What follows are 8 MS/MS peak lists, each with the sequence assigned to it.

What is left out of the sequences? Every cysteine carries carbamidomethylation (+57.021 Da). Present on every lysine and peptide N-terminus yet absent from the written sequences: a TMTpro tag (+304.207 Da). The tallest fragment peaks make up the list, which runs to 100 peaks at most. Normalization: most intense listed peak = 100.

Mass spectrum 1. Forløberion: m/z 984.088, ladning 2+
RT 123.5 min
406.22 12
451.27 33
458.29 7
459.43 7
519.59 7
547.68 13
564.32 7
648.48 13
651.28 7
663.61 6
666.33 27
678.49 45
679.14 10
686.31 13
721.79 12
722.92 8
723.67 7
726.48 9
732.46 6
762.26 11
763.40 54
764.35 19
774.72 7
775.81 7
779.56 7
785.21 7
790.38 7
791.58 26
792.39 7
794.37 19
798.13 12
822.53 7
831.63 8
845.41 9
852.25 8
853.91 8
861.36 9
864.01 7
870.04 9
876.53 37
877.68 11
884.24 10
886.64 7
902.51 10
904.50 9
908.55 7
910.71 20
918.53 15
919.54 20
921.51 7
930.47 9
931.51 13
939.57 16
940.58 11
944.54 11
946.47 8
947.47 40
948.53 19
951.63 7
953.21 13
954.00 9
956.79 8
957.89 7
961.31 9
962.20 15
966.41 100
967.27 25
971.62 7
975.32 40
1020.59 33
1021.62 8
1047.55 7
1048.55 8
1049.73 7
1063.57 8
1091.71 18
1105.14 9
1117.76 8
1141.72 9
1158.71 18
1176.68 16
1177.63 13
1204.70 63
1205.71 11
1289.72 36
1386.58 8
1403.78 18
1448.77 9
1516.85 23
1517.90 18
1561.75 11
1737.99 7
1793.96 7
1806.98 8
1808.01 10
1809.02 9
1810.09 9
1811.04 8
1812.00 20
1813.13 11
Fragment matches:
451.27 → y1 +K
564.32 → y2 +L
678.49 → y3 +N
791.58 → y4 +L
919.54 → y5 +Q
1020.59 → y6 +T
1091.71 → y7 +A
1204.70 → y8 +L
1448.77 → y10 +ED
406.22 → b1 +T
648.48 → b3 +IE
763.40 → b4 +D
876.53 → b5 +L
947.47 → b6 +A
1048.55 → b7 +T
1176.68 → b8 +Q
1289.72 → b9 +L
1403.78 → b10 +N
1516.85 → b11 +L
1158.71 → b8-H2O
975.32 → precursor-H2O++
764.35 → b4 iso1
792.39 → y4 iso1
877.68 → b5 iso1
948.53 → b6 iso1
1021.62 → y6 iso1
1177.63 → b8 iso1
1205.71 → y8 iso1
1517.90 → b11 iso1
Likeliest peptide: TIEDLATQLNLK (99%)
Calculated monoisotopic mass: 1966.1596 Da
Bond coverage: 11 of 11

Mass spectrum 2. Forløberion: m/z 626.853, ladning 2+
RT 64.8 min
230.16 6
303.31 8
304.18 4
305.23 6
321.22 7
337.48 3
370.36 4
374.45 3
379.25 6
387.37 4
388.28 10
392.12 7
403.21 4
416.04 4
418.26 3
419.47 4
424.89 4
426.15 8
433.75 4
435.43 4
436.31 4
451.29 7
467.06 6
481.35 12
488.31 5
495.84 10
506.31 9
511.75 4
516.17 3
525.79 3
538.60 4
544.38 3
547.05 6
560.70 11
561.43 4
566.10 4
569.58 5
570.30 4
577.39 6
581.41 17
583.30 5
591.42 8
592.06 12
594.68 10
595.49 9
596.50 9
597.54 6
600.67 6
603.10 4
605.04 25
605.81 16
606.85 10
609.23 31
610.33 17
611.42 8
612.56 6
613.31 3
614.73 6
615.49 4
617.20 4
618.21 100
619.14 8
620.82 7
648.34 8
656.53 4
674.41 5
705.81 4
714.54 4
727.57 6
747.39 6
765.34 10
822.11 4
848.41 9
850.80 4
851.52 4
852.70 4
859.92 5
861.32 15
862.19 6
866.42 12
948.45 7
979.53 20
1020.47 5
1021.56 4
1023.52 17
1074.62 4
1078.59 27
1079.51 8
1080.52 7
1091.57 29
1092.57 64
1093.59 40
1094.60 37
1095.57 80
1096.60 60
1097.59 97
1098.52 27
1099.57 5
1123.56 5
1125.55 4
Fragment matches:
387.37 → y3 +LVR
648.34 → y5 +CT
861.32 → y7 +NV
392.12 → b1 +S
506.31 → b2 +N
765.34 → b4 +VC
866.42 → b5 +T
979.53 → b6 +L
1078.59 → b7 +V
848.41 → b5-H2O
577.39 → a3
618.21 → precursor-H2O++
862.19 → y7 iso1
1079.51 → b7 iso1
Likeliest peptide: SNVCTLVR (99%)
Calculated monoisotopic mass: 1251.6930 Da
Bond coverage: 7 of 7

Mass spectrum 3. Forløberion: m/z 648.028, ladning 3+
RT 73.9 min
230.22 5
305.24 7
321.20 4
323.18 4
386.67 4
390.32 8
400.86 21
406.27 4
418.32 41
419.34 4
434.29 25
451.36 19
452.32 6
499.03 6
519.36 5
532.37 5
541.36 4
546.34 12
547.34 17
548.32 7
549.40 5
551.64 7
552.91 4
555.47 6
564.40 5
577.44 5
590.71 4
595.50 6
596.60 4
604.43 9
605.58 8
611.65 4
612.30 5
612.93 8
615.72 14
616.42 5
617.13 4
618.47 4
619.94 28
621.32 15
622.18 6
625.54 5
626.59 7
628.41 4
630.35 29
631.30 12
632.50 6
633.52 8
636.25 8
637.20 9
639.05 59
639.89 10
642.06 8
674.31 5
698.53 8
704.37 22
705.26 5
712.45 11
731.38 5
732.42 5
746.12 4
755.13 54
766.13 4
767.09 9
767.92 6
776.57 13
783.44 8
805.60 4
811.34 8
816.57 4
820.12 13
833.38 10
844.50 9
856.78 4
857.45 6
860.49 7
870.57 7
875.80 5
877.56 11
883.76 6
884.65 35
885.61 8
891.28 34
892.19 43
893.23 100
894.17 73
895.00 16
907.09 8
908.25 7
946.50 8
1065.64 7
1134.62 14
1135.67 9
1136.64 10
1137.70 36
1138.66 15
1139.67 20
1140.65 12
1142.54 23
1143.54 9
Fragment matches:
704.37 → y6
833.38 → y7 +E
946.50 → y8 +L
1142.54 → y10 +PV
698.53 → y12++ +PR
755.13 → y13++ +L
434.29 → b1 +E
547.34 → b2 +L
400.86 → b4++ +PR
555.47 → b7++ +PVL
619.94 → b8++ +E
712.45 → b10++ +GQ
776.57 → b11++ +Q
820.12 → b12++ +S
884.65 → b13++ +E
630.35 → y5-NH3
783.44 → b4-NH3
546.34 → b7-H2O++
406.27 → a1
616.42 → a3
548.32 → b2 iso1
631.30 → y5-NH3 iso1
705.26 → y6 iso1
1143.54 → y10 iso1
Likeliest peptide: ELPRPVLEGQQSER (99%)
Calculated monoisotopic mass: 1941.0604 Da
Bond coverage: 10 of 13

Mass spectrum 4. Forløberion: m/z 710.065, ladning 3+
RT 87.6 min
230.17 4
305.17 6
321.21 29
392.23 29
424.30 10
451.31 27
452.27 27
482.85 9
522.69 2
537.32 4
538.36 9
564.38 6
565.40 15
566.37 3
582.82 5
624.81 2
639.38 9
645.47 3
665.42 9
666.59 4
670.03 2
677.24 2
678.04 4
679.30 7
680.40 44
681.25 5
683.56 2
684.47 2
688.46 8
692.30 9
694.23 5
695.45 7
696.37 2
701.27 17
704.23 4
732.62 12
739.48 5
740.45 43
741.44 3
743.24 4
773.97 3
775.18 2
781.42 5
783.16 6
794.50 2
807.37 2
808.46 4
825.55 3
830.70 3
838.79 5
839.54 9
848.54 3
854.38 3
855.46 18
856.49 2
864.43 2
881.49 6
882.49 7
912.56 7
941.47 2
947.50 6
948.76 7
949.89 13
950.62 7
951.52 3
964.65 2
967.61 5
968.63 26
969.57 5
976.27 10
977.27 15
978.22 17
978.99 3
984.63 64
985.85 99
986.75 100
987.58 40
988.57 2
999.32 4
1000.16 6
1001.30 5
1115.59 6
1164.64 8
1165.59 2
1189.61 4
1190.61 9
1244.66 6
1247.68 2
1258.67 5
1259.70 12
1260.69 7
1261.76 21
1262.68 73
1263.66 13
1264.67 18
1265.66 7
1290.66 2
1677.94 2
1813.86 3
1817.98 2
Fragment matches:
451.31 → y1 +K
564.38 → y2 +I
665.42 → y3 +T
794.50 → y4 +E
881.49 → y5 +S
1164.64 → y7 +PW
582.82 → y7++
452.27 → b1 +F
808.46 → b4 +NQN
964.65 → b5 +R
482.85 → b5++
1247.68 → b7 +PW
732.62 → b9++ +SE
783.16 → b10++ +T
1677.94 → b11 +I
947.50 → b5-NH3
424.30 → a1
538.36 → a2
704.23 → precursor-H2O+++
666.59 → y3 iso1
1165.59 → y7 iso1
Likeliest peptide: FNQNRPWSETIK (90%)
Calculated monoisotopic mass: 2127.1722 Da
Bond coverage: 8 of 11

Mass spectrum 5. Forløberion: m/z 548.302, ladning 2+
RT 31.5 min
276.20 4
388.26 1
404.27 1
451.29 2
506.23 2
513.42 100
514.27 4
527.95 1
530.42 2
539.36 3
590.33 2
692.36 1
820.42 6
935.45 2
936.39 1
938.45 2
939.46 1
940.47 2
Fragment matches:
276.20 → y2 +TR
404.27 → b1 +V
590.33 → b3 +GE
820.42 → b5 +TE
539.36 → precursor-H2O++
Likeliest peptide: VGETETR (90%)
Calculated monoisotopic mass: 1094.5892 Da
Bond coverage: 3 of 6

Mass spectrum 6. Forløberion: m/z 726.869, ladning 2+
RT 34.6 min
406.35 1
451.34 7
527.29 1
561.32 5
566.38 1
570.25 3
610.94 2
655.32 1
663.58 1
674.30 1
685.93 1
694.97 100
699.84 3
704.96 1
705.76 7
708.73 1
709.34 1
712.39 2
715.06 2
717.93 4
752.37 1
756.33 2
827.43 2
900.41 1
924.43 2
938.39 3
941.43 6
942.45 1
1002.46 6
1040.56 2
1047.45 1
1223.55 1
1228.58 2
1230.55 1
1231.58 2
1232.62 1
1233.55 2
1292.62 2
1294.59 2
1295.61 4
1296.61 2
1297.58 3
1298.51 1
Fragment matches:
451.34 → y1 +K
1002.46 → b6
717.93 → precursor-H2O++
Likeliest peptide: TM(ox)SCSDK (90%)
Calculated monoisotopic mass: 1451.7245 Da
Bond coverage: 1 of 6

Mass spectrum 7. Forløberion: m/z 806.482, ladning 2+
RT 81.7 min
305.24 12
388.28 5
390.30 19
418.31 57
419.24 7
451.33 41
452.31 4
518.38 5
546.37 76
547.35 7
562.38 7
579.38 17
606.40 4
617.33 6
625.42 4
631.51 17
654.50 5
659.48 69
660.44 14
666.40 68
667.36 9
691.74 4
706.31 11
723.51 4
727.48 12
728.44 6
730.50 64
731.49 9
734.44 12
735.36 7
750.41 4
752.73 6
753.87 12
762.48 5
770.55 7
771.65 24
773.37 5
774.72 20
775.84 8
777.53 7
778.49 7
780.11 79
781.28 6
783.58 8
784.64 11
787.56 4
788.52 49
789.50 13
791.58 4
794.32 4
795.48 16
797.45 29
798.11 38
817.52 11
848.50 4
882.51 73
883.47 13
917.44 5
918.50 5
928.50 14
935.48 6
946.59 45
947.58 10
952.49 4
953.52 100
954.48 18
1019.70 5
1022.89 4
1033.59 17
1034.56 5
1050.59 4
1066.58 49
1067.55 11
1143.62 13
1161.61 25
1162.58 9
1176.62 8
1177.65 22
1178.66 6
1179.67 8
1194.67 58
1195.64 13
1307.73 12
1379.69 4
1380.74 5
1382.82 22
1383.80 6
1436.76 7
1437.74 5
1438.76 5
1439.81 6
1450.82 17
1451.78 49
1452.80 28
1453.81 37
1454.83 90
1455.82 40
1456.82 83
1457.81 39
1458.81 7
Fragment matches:
451.33 → y1 +K
579.38 → y2 +Q
666.40 → y3 +S
795.48 → y4 +E
882.51 → y5 +S
953.52 → y6 +A
1066.58 → y7 +I
1194.67 → y8 +Q
418.31 → b1 +L
546.37 → b2 +Q
659.48 → b3 +I
730.50 → b4 +A
817.52 → b5 +S
946.59 → b6 +E
1033.59 → b7 +S
1161.61 → b8 +Q
562.38 → y2-NH3
777.53 → y4-H2O
935.48 → y6-H2O
1176.62 → y8-H2O
1177.65 → y8-NH3
928.50 → b6-H2O
1143.62 → b8-H2O
390.30 → a1
518.38 → a2
631.51 → a3
797.45 → precursor-H2O++
419.24 → b1 iso1
452.31 → y1 iso1
547.35 → b2 iso1
660.44 → b3 iso1
667.36 → y3 iso1
731.49 → b4 iso1
883.47 → y5 iso1
947.58 → b6 iso1
954.48 → y6 iso1
1034.56 → b7 iso1
1067.55 → y7 iso1
1162.58 → b8 iso1
1178.66 → y8-NH3 iso1
1195.64 → y8 iso1
Likeliest peptide: LQIASESQK (99%)
Calculated monoisotopic mass: 1610.9489 Da
Bond coverage: 8 of 8

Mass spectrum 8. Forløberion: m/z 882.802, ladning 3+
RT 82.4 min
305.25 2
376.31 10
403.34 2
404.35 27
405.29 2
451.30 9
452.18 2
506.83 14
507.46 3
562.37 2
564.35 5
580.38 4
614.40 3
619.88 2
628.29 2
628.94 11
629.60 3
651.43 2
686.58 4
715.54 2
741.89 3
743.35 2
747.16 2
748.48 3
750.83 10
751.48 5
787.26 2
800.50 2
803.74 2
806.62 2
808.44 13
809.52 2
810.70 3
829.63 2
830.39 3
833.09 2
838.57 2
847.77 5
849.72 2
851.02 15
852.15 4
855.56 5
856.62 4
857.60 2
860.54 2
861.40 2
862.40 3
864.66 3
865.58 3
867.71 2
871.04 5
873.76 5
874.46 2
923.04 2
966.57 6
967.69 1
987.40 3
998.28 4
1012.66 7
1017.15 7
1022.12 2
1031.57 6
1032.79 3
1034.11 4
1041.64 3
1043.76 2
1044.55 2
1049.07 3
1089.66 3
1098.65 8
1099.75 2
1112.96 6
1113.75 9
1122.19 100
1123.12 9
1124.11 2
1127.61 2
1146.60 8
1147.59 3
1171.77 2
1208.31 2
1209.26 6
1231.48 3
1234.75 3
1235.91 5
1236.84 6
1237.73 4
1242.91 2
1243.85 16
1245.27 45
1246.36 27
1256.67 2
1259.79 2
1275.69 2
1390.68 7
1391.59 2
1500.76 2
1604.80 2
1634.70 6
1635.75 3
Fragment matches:
451.30 → y1 +K
580.38 → y2 +E
1012.66 → y3 +K
506.83 → y3++
564.35 → y4++ +D
1256.67 → y5 +E
628.94 → y5++
1500.76 → y7 +ED
750.83 → y7++
808.44 → y8++ +D
966.57 → y11++ +SND
1017.15 → y12++ +T
1122.19 → y14++ +PL
404.35 → b1 +V
614.40 → b3 +PL
1031.57 → b7
1146.60 → b8 +D
1390.68 → b10 +ED
1634.70 → b12 +ED
1034.11 → b13++ +K
1098.65 → b14++ +E
376.31 → a1
405.29 → b1 iso1
452.18 → y1 iso1
1147.59 → b8 iso1
1391.59 → b10 iso1
1635.75 → b12 iso1
Likeliest peptide: VPLTSNDDEDEDKEK (99%)
Calculated monoisotopic mass: 2645.3854 Da
Bond coverage: 10 of 14

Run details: The sample is from Homo sapiens. The proteins were cleaved with trypsin. Acquired on Q Exactive HF with CID. Fragment m/z values are accurate only to about 0.5.